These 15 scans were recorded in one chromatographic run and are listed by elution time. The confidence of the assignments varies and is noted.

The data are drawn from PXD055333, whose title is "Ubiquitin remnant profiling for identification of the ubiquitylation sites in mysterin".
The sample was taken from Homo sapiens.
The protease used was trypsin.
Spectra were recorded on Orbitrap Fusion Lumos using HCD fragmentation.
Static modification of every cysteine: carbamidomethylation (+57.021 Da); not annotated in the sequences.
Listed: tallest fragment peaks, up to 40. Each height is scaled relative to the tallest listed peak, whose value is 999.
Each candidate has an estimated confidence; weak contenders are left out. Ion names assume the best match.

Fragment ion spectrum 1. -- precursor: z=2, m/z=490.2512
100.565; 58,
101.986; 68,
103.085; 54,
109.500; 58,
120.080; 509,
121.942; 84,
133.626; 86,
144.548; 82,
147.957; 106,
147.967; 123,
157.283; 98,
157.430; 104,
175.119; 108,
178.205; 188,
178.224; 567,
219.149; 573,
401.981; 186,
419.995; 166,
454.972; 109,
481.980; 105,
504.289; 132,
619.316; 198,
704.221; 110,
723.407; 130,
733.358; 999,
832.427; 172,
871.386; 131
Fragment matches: 175.119 [y1+] | 504.289 [y3+] | 619.316 [y4+] | 733.358 [y5+] | 832.427 [y6+] | 219.149 [a2+] | 120.080 [imm F]
Potential peptides:
  FVNDK[+114.0429]SR [very high, 99%]
Organism: Homo sapiens

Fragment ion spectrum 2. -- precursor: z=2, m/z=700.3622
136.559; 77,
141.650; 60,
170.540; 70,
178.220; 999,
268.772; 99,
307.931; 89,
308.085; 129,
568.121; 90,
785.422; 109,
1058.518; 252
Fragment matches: 785.422 [y7+] | 1058.518 [y10+]
Potential peptides:
  VK[+114.0429]DASPNQVAEK [low, 60%]

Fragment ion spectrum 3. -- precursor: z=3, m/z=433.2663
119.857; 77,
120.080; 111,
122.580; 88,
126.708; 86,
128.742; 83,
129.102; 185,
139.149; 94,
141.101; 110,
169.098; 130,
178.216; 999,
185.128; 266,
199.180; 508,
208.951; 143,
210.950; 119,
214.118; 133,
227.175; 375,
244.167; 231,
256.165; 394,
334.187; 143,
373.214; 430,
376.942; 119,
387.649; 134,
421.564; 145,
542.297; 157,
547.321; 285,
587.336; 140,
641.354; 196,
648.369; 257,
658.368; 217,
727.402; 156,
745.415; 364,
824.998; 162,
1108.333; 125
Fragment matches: 547.321 [y4+] | 648.369 [y5+] | 745.415 [y6+] | 373.214 [y6++] | 227.175 [b2+] | 129.102 [y1-H2O+] | 199.180 [a2+] | 214.118 [int. AAA] | 256.165 [int. LAA]
Potential peptides:
  ILLAAAPTSK[+114.0429]AK [high, 85%]
  ILLAAAPTSKAK[+114.0429] [very low, 5%]

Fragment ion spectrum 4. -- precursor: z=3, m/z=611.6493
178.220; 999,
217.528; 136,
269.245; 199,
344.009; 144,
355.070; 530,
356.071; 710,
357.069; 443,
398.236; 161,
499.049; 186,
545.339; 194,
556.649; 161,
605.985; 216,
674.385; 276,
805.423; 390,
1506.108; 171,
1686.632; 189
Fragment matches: 545.339 [y4+] | 674.385 [y5+] | 805.423 [y6+] | 605.985 [precursor-NH3+++]
Potential peptides:
  EAYVHK[+114.0429]SVMEELKR [low, 60%]

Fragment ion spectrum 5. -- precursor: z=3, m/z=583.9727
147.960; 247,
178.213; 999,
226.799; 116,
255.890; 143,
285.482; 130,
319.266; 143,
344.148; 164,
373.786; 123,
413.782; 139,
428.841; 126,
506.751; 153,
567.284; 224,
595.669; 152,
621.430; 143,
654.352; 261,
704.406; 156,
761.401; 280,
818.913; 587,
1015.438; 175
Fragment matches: 567.284 [y5+] | 654.352 [y11++] | 761.401 [y13++] | 818.913 [y14++] | 344.148 [b3+]
Potential peptides:
  IDDVAALDK[+114.0429]KGYEAK [low, 40%]
  IDDVAALDKK[+114.0429]GYEAK [low, 40%]
  IDDVAALDKKGYEAK[+114.0429] [very low, 5%]
Organism: Homo sapiens

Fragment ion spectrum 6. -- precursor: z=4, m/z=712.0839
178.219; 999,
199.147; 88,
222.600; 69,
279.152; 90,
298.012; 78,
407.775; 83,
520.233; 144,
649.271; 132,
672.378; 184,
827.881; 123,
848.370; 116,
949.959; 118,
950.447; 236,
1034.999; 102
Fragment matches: 520.233 [y4+] | 649.271 [y5+] | 848.370 [y7+] | 949.959 [b16++] | 1034.999 [b18++]
Potential peptides:
  AKCFEK[+114.0429]NEAIQAAHDAVAQEGQCR [very low, 30%]
  AK[+114.0429]CFEKNEAIQAAHDAVAQEGQCR [very low, 30%]

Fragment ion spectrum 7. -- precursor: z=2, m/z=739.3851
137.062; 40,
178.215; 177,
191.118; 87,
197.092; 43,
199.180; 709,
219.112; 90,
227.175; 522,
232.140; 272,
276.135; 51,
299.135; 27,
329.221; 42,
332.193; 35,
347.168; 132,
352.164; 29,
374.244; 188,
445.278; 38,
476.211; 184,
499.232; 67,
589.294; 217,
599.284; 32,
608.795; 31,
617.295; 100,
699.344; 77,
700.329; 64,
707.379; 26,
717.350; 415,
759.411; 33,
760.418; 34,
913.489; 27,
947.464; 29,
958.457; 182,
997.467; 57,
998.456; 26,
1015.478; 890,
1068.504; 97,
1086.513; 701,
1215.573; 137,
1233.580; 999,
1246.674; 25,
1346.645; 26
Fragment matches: 232.140 [y2+] | 347.168 [y3+] | 589.294 [y4+] | 760.418 [b6+] | 700.329 [y5-H2O+]
Potential peptides:
  GRQRYVEK[+114.0429]DGR [high, 90%]
Organism: Homo sapiens

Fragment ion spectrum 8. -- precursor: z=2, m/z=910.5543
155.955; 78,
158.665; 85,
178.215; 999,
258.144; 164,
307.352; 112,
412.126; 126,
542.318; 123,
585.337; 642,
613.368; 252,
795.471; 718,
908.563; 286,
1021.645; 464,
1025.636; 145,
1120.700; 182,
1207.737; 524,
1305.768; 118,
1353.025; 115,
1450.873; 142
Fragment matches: 585.337 [y5+] | 795.471 [y7+] | 908.563 [y8+] | 1021.645 [y9+] | 1120.700 [y10+] | 1207.737 [y11+] | 258.144 [b3+] | 613.368 [b5+] | 1025.636 [b9+]
Potential peptides:
  GVTIK[+114.0429]SVILPLPQNVK [high, 90%]
Organism: Homo sapiens

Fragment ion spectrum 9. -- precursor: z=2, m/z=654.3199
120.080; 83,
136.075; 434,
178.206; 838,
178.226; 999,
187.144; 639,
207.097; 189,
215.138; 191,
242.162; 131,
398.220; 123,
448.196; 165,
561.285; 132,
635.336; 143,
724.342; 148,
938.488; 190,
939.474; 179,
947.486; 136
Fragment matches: 207.097 [y2+] | 215.138 [b2+] | 938.488 [b7+] | 187.144 [a2+] | 398.220 [int. FHI] | 448.196 [int. YFH] | 561.285 [int. LYFH] | 120.080 [imm F] | 136.075 [imm Y]
Potential peptides:
  TLYFHIYYTS [high, 90%]
Organism: Homo sapiens

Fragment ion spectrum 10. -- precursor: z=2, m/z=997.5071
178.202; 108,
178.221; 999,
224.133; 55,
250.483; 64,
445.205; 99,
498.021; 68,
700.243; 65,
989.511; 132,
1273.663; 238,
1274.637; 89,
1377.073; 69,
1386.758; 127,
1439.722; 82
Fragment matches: 1273.663 [y11+] | 1386.758 [y12+] | 445.205 [b3+]
Potential peptides:
  SDK[+114.0429]YIEELESQVAQLK [low, 60%]

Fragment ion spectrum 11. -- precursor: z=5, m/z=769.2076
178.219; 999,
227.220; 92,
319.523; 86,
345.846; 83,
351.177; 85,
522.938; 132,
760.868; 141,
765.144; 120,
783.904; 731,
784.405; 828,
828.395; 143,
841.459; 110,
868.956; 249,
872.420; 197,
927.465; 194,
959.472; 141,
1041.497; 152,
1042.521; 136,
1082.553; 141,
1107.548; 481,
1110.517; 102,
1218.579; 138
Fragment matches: 1107.548 [y10+] | 783.904 [y14++] | 522.938 [y14+++] | 868.956 [y16++] | 828.395 [b7+] | 927.465 [b8+] | 1041.497 [b9+] | 784.405 [y14++ M+1]
Potential peptides:
  NIHYNSVVNPNK[+114.0429]ATIGVGLGLPSFKPGFAEQSLMK [low, 60%]

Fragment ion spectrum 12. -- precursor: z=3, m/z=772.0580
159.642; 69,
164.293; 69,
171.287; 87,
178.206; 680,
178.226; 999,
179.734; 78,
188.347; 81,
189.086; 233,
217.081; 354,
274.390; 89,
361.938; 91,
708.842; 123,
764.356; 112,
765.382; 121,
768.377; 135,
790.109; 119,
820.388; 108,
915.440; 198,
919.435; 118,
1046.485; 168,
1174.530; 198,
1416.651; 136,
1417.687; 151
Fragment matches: 768.377 [y6+] | 915.440 [y7+] | 1046.485 [y8+] | 1174.530 [y9+] | 1416.651 [y10+] | 708.842 [y10++] | 765.382 [y11++] | 217.081 [b2+] | 189.086 [a2+]
Potential peptides:
  SEIDLVQIK[+114.0429]QMFAQMYQK [high, 90%]
Organism: Homo sapiens

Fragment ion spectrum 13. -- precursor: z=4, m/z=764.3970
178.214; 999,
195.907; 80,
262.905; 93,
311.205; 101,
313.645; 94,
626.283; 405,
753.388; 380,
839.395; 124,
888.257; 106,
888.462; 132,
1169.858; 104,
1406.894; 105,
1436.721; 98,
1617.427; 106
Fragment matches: 626.283 [y5+] | 313.645 [y5++] | 839.395 [y7+] | 753.388 [y14++] | 1436.721 [b11+]
Potential peptides:
  IDFLNK[+114.0429]AEFLMIPAGLNTLNVPGCHR [low, 60%]

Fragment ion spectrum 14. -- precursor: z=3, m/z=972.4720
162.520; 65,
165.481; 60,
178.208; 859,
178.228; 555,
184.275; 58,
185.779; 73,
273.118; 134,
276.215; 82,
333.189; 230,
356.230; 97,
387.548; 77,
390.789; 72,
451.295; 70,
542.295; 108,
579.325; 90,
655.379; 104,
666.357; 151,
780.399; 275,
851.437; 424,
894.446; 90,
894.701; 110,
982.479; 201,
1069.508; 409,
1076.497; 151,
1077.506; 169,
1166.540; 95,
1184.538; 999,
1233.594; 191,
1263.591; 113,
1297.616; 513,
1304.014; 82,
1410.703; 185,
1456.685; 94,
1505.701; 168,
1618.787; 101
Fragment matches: 333.189 [y3+] | 579.325 [y5+] | 666.357 [y6+] | 780.399 [y7+] | 851.437 [y8+] | 982.479 [y9+] | 1069.508 [y10+] | 1184.538 [y11+] | 1297.616 [y12+] | 1410.703 [y13+] | 542.295 [b4+] | 655.379 [b5+] | 1077.506 [b8+] | 1233.594 [b10+] | 1505.701 [b13+] | 1618.787 [b14+] | 273.118 [int. SGQ] | 356.230 [int. IK[+114.0429]]
Potential peptides:
  GEIK[+114.0429]LCDFGVSGQLIDSMANSFVGTR [very high, 99%]

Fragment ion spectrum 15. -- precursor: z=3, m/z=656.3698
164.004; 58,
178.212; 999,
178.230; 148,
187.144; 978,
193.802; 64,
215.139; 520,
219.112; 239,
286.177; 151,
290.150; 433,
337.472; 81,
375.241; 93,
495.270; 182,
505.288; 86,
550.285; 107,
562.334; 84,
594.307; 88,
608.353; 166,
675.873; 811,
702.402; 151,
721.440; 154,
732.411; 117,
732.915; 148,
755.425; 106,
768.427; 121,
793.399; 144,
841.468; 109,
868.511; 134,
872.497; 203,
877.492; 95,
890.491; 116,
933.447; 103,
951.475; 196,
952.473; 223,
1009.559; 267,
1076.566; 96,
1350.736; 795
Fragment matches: 702.402 [y5+] | 872.497 [y7+] | 1009.559 [y8+] | 505.288 [y8++] | 1350.736 [y11+] | 675.873 [y11++] | 732.411 [y12++] | 841.468 [y14++] | 215.139 [b2+] | 286.177 [b3+] | 187.144 [a2+] | 219.112 [int. AF] | 290.150 [int. AFA] | 550.285 [int. PMIHA] | 732.915 [y12++ M+1]
Potential peptides:
  TLAFAIPMIHAVLQWQK [high, 90%]
Organism: Homo sapiens
Probable second peptide in the scan: LPFHLIFFGTAQNFWK (3+), giving 495.270 [b4+] | 594.307 [y4+] | 608.353 [b5+] | 721.440 [b6+] | 793.399 [y6+] | 868.511 [b7+] | 951.475 [y8+]